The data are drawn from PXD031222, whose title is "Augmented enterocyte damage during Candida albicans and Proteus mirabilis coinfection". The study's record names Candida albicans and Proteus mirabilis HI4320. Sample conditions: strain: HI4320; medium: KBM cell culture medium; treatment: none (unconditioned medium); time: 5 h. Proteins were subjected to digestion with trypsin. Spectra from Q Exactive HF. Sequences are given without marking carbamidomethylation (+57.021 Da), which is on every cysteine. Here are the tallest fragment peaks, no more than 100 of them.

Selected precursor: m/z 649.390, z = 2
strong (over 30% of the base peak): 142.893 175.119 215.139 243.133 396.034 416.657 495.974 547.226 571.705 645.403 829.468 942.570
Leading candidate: EILLEIVEIAR, probable, 90%
Mods: none
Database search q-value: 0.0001
Species: Proteus mirabilis
Observed mass: 1296.765 Da
Order taken from the database: E1-I2, E5-A10
Explained peaks: 175.119 -> y1+ | 215.139 -> a2+ | 243.133 -> b2+ | 829.468 -> y7+ | 942.570 -> y8+